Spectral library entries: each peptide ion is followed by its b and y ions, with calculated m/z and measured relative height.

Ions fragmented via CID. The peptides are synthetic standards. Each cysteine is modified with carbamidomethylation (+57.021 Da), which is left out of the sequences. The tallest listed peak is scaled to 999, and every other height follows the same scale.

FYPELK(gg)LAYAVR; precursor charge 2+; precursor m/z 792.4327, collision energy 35
-----
Masse 345.224, Int. 30 [y3]
Masse 508.288, Int. 70 [y4]
Masse 579.325, Int. 40 [y5]
Masse 637.367, Int. 999 [y10(2+)]
Masse 650.318, Int. 10 [b5]
Masse 692.409, Int. 60 [y6]
Masse 718.898, Int. 20 [y11(2+)]
Masse 892.456, Int. 20 [b6]
Masse 934.547, Int. 40 [y7]
Masse 1005.540, Int. 20 [b7]
Masse 1047.631, Int. 30 [y8]
Masse 1076.578, Int. 40 [b8]
Masse 1239.641, Int. 20 [b9]
Masse 1273.726, Int. 50 [y10]
Masse 1409.746, Int. 30 [b11]
-----

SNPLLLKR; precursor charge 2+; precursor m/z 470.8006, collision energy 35
-----
Masse 175.119, Int. 50 [y1]
Masse 202.082, Int. 90 [b2]
Masse 299.135, Int. 20 [b3]
Masse 303.214, Int. 30 [y2]
Masse 321.737, Int. 10 [y5(2+)]
Masse 370.263, Int. 999 [y6(2+)]
Masse 412.219, Int. 30 [b4]
Masse 416.298, Int. 100 [y3]
Masse 427.285, Int. 50 [y7(2+)]
Masse 525.303, Int. 20 [b5]
Masse 529.382, Int. 160 [y4]
Masse 638.387, Int. 10 [b6]
Masse 642.466, Int. 50 [y5]
Masse 739.519, Int. 310 [y6]
-----

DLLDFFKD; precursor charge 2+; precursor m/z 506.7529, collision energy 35
-----
Masse 229.118, Int. 460 [b2]
Masse 262.140, Int. 90 [y2]
Masse 342.202, Int. 200 [b3]
Masse 392.697, Int. 70 [y6(2+)]
Masse 409.208, Int. 120 [y3]
Masse 440.234, Int. 220 [b7(2+)]
Masse 449.239, Int. 10 [y7(2+)]
Masse 457.229, Int. 120 [b4]
Masse 556.277, Int. 200 [y4]
Masse 604.298, Int. 100 [b5]
Masse 671.304, Int. 669 [y5]
Masse 751.366, Int. 270 [b6]
Masse 784.388, Int. 999 [y6]
Masse 879.461, Int. 260 [b7]
-----

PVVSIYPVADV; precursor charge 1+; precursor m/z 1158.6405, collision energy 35
-----
Masse 383.229, Int. 80 [b4]
Masse 403.219, Int. 30 [y4]
Masse 496.313, Int. 70 [b5]
Masse 500.271, Int. 390 [y5]
Masse 659.376, Int. 609 [b6]
Masse 663.335, Int. 579 [y6]
Masse 756.429, Int. 80 [b7]
Masse 776.419, Int. 50 [y7]
Masse 855.497, Int. 340 [b8]
Masse 863.451, Int. 100 [y8]
Masse 926.535, Int. 470 [b9]
Masse 962.519, Int. 60 [y9]
Masse 1041.562, Int. 999 [b10]
-----

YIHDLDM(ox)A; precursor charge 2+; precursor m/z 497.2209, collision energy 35
-----
Masse 237.090, Int. 70 [y2]
Masse 277.155, Int. 60 [b2]
Masse 352.117, Int. 40 [y3]
Masse 359.147, Int. 10 [y6(2+)]
Masse 379.179, Int. 20 [b6(2+)]
Masse 414.214, Int. 50 [b3]
Masse 415.689, Int. 30 [y7(2+)]
Masse 452.697, Int. 999 [b7(2+)]
Masse 465.201, Int. 619 [y4]
Masse 529.241, Int. 30 [b4]
Masse 580.228, Int. 30 [y5]
Masse 642.325, Int. 70 [b5]
Masse 717.287, Int. 100 [y6]
Masse 757.352, Int. 190 [b6]
Masse 904.387, Int. 50 [b7]
-----

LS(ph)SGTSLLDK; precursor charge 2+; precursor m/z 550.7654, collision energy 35
-----
Masse 262.140, Int. 410 [y2]
Masse 281.090, Int. 410 [b2]
Masse 367.208, Int. 10 [y7(2+)]
Masse 368.122, Int. 40 [b3]
Masse 375.224, Int. 410 [y3]
Masse 410.724, Int. 150 [y8(2+)]
Masse 425.143, Int. 90 [b4]
Masse 488.308, Int. 210 [y4]
Masse 494.223, Int. 799 [y9(2+)]
Masse 526.191, Int. 100 [b5]
Masse 575.340, Int. 370 [y5]
Masse 613.223, Int. 40 [b6]
Masse 676.388, Int. 230 [y6]
Masse 726.307, Int. 30 [b7]
Masse 733.409, Int. 420 [y7]
Masse 820.441, Int. 999 [y8]
Masse 839.391, Int. 10 [b8]
Masse 954.418, Int. 170 [b9]
Masse 987.439, Int. 230 [y9]
-----

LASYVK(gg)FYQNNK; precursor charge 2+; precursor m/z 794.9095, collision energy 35
-----
Masse 261.156, Int. 50 [y2]
Masse 375.199, Int. 220 [y3]
Masse 388.719, Int. 110 [b6(2+)]
Masse 407.198, Int. 50 [y6(2+)]
Masse 435.224, Int. 20 [b4]
Masse 503.257, Int. 250 [y4]
Masse 528.267, Int. 140 [y7(2+)]
Masse 534.292, Int. 140 [b5]
Masse 543.785, Int. 20 [b8(2+)]
Masse 577.801, Int. 90 [y8(2+)]
Masse 607.814, Int. 30 [b9(2+)]
Masse 659.333, Int. 410 [y9(2+)]
Masse 664.835, Int. 50 [b10(2+)]
Masse 666.321, Int. 589 [y5]
Masse 702.849, Int. 829 [y10(2+)]
Masse 721.857, Int. 140 [b11(2+)]
Masse 738.367, Int. 320 [y11(2+)]
Masse 776.430, Int. 909 [b6]
Masse 813.389, Int. 949 [y6]
Masse 923.499, Int. 260 [b7]
Masse 1055.527, Int. 999 [y7]
Masse 1086.562, Int. 340 [b8]
Masse 1154.595, Int. 280 [y8]
Masse 1214.620, Int. 430 [b9]
Masse 1317.659, Int. 100 [y9]
Masse 1328.663, Int. 100 [b10]
Masse 1404.691, Int. 60 [y10]
Masse 1442.706, Int. 80 [b11]
-----

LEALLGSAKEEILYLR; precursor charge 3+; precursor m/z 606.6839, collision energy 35
-----
Masse 243.134, Int. 70 [b2]
Masse 288.203, Int. 20 [y2]
Masse 314.171, Int. 60 [b3]
Masse 339.221, Int. 10 [y5(2+)]
Masse 427.255, Int. 70 [b4]
Masse 451.266, Int. 200 [y3]
Masse 506.787, Int. 20 [b10(2+)]
Masse 532.311, Int. 20 [y8(2+)]
Masse 540.339, Int. 90 [b5]
Masse 564.350, Int. 190 [y4]
Masse 567.830, Int. 30 [y9(2+)]
Masse 571.309, Int. 120 [b11(2+)]
Masse 597.361, Int. 40 [b6]
Masse 627.851, Int. 150 [b12(2+)]
Masse 639.856, Int. 519 [y11(2+)]
Masse 677.434, Int. 60 [y5]
Masse 684.393, Int. 110 [b7]
Masse 696.398, Int. 280 [y12(2+)]
Masse 752.940, Int. 150 [y13(2+)]
Masse 755.430, Int. 10 [b8]
Masse 765.924, Int. 20 [b14(2+)]
Masse 788.459, Int. 999 [y14(2+)]
Masse 806.477, Int. 20 [y6]
Masse 822.466, Int. 10 [b15(2+)]
Masse 852.980, Int. 90 [y15(2+)]
Masse 883.525, Int. 10 [b9]
Masse 935.520, Int. 20 [y7]
Masse 1012.567, Int. 20 [b10]
Masse 1141.610, Int. 40 [b11]
Masse 1254.694, Int. 20 [b12]
-----

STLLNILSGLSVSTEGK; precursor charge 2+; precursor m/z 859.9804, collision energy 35
-----
Masse 302.171, Int. 20 [b3]
Masse 333.177, Int. 30 [y3]
Masse 415.255, Int. 60 [b4]
Masse 434.225, Int. 110 [y4]
Masse 521.257, Int. 539 [y5]
Masse 529.298, Int. 50 [b5]
Masse 539.293, Int. 50 [y11(2+)]
Masse 620.325, Int. 250 [y6]
Masse 642.382, Int. 250 [b6]
Masse 707.357, Int. 789 [y7]
Masse 709.398, Int. 60 [y14(2+)]
Masse 755.466, Int. 150 [b7]
Masse 765.940, Int. 60 [y15(2+)]
Masse 820.441, Int. 210 [y8]
Masse 842.498, Int. 270 [b8]
Masse 877.463, Int. 909 [y9]
Masse 899.520, Int. 70 [b9]
Masse 964.495, Int. 999 [y10]
Masse 1012.604, Int. 340 [b10]
Masse 1077.579, Int. 999 [y11]
Masse 1099.636, Int. 130 [b11]
Masse 1190.663, Int. 210 [y12]
Masse 1198.704, Int. 140 [b12]
Masse 1285.736, Int. 70 [b13]
Masse 1304.706, Int. 310 [y13]
Masse 1417.790, Int. 50 [y14]
Masse 1515.826, Int. 50 [b15]
Masse 1572.848, Int. 20 [b16]
-----

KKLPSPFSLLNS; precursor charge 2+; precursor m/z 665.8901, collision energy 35
-----
Masse 220.093, Int. 110 [y2]
Masse 257.197, Int. 90 [b2]
Masse 326.213, Int. 10 [b6(2+)]
Masse 333.177, Int. 50 [y3]
Masse 370.281, Int. 240 [b3]
Masse 443.263, Int. 20 [b8(2+)]
Masse 446.261, Int. 70 [y4]
Masse 467.334, Int. 60 [b4]
Masse 499.805, Int. 150 [b9(2+)]
Masse 533.293, Int. 40 [y5]
Masse 554.366, Int. 160 [b5]
Masse 556.347, Int. 539 [b10(2+)]
Masse 601.843, Int. 90 [y11(2+)]
Masse 613.369, Int. 999 [b11(2+)]
Masse 651.419, Int. 390 [b6]
Masse 777.414, Int. 240 [y7]
Masse 798.487, Int. 170 [b7]
Masse 864.446, Int. 90 [y8]
Masse 885.519, Int. 210 [b8]
Masse 961.499, Int. 569 [y9]
Masse 998.603, Int. 360 [b9]
Masse 1074.583, Int. 370 [y10]
Masse 1111.687, Int. 470 [b10]
Masse 1202.678, Int. 170 [y11]
-----

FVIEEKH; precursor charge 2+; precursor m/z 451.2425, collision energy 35
-----
Masse 156.077, Int. 150 [y1]
Masse 247.144, Int. 380 [b2]
Masse 284.172, Int. 60 [y2]
Masse 328.174, Int. 230 [y5(2+)]
Masse 360.228, Int. 50 [b3]
Masse 377.708, Int. 70 [y6(2+)]
Masse 413.214, Int. 70 [y3]
Masse 489.271, Int. 30 [b4]
Masse 542.257, Int. 200 [y4]
Masse 618.313, Int. 110 [b5]
Masse 655.341, Int. 999 [y5]
Masse 746.408, Int. 50 [b6]
Masse 754.409, Int. 30 [y6]
-----

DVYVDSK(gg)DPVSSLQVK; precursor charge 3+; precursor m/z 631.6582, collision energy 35
-----
Masse 215.103, Int. 40 [b2]
Masse 374.240, Int. 10 [y3]
Masse 378.166, Int. 90 [b3]
Masse 429.258, Int. 100 [y8(2+)]
Masse 477.234, Int. 60 [b4]
Masse 487.324, Int. 60 [y4]
Masse 518.733, Int. 30 [b8(2+)]
Masse 567.259, Int. 20 [b9(2+)]
Masse 574.356, Int. 40 [y5]
Masse 592.261, Int. 20 [b5]
Masse 607.841, Int. 40 [y10(2+)]
Masse 616.793, Int. 100 [b10(2+)]
Masse 651.357, Int. 70 [y11(2+)]
Masse 660.309, Int. 20 [b11(2+)]
Masse 661.388, Int. 180 [y6]
Masse 679.293, Int. 30 [b6]
Masse 703.825, Int. 10 [b12(2+)]
Masse 708.870, Int. 330 [y12(2+)]
Masse 758.404, Int. 170 [y13(2+)]
Masse 760.456, Int. 30 [y7]
Masse 824.397, Int. 20 [b14(2+)]
Masse 839.936, Int. 999 [y14(2+)]
Masse 857.509, Int. 30 [y8]
Masse 873.931, Int. 30 [b15(2+)]
Masse 889.470, Int. 10 [y15(2+)]
Masse 921.431, Int. 20 [b7]
Masse 1036.458, Int. 50 [b8]
-----

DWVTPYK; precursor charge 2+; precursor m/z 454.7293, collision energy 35
-----
Masse 302.114, Int. 539 [b2]
Masse 397.216, Int. 20 [y6(2+)]
Masse 401.182, Int. 140 [b3]
Masse 407.229, Int. 80 [y3]
Masse 502.230, Int. 40 [b4]
Masse 508.277, Int. 320 [y4]
Masse 607.345, Int. 999 [y5]
-----

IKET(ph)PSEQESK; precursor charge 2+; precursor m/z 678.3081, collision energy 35
-----
Masse 234.145, Int. 60 [y2]
Masse 242.186, Int. 100 [b2]
Masse 325.151, Int. 10 [b5(2+)]
Masse 363.187, Int. 20 [y3]
Masse 371.229, Int. 70 [b3]
Masse 491.246, Int. 80 [y4]
Masse 552.243, Int. 210 [b4]
Masse 620.289, Int. 330 [y5]
Masse 621.766, Int. 170 [y10(2+)]
Masse 649.296, Int. 10 [b5]
Masse 707.321, Int. 30 [y6]
Masse 736.328, Int. 10 [b6]
Masse 804.373, Int. 999 [y7]
Masse 865.370, Int. 40 [b7]
Masse 985.387, Int. 30 [y8]
Masse 993.429, Int. 20 [b8]
Masse 1114.430, Int. 50 [y9]
Masse 1122.471, Int. 110 [b9]
Masse 1209.504, Int. 20 [b10]
-----